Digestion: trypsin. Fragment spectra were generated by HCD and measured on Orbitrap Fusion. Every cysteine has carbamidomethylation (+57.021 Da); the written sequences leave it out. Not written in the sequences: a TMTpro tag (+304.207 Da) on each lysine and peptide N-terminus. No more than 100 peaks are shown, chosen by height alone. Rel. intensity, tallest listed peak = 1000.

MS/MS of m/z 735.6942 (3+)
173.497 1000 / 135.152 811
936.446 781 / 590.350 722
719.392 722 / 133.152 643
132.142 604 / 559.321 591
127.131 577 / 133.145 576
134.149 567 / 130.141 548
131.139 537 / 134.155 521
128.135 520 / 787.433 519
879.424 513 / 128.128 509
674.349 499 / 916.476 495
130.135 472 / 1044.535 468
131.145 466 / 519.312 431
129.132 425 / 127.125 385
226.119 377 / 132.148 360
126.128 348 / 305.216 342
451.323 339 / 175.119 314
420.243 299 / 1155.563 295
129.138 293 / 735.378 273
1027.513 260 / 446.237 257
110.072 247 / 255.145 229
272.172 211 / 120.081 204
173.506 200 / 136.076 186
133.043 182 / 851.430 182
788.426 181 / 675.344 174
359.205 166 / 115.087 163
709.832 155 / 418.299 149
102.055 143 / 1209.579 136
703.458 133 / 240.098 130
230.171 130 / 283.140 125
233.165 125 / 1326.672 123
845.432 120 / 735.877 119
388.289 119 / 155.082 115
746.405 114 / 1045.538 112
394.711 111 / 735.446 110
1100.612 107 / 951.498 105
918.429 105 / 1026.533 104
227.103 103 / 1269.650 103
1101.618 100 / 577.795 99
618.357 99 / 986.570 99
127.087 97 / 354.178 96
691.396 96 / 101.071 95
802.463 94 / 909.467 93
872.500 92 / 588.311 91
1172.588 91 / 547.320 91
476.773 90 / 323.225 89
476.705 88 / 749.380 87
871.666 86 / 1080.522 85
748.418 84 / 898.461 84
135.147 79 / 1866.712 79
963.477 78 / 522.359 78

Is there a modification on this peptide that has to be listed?
No, there is none to report.

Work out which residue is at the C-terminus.
R, arginine.

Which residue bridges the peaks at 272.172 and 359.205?
gap=87.033; residue=serine (S); residue mass=87.032

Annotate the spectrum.
175.119 = y(1) +R; 272.172 = y(2) +P; 359.205 = y(3) +S; 446.237 = y(4) +S; 559.321 = y(5) +L; 674.349 = y(6) +D; 787.433 = y(7) +L; 916.476 = y(8) +E; 1044.535 = y(9) +Q; 1172.588 = y(10) +Q; 1269.650 = y(11) +P; 1326.672 = y(12) +G; 420.243 = b(1) +D; 519.312 = b(2) +V; 590.350 = b(3) +A; 719.392 = b(4) +E; 879.424 = b(5) +C; 936.446 = b(6) +G; 255.145 = y(2)-NH3; 898.461 = y(8)-H2O; 1026.533 = y(9)-H2O; 1027.513 = y(9)-NH3; 1155.563 = y(10)-NH3; 577.795 = y(10)-H2O++; 918.429 = b(6)-H2O; 691.396 = a(4); 851.430 = a(5); 127.087 = int. GP-CO; 155.082 = int. GP; 226.119 = int. PQ; 283.140 = int. GPQ; 354.178 = int. PQQ; 101.071 = imm Q; 102.055 = imm E; 133.043 = imm C(cam); 305.216 = cleaved tag; 126.128 = reporter; 127.125 = reporter; 127.131 = reporter; 128.128 = reporter; 128.135 = reporter; 129.132 = reporter; 129.138 = reporter; 130.135 = reporter; 130.141 = reporter; 131.139 = reporter; 131.145 = reporter; 132.142 = reporter; 132.148 = reporter; 133.145 = reporter; 133.152 = reporter; 134.149 = reporter; 134.155 = reporter; 135.147 = reporter; 135.152 = reporter; 1045.538 = y(9) isotope

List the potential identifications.
DVAECGPQQELDLSSPR
Probability: 0.90
Could also be: none close

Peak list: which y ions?
y1, y2, y3, y4, y5, y6, y7, y8, y9, y10, y11 and y12.

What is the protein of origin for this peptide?
Mini-chromosome maintenance complex-binding protein (Mcmbp, Q8R3C0), residues 104 to 120.

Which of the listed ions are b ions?
b1, b2, b3, b4, b5 and b6.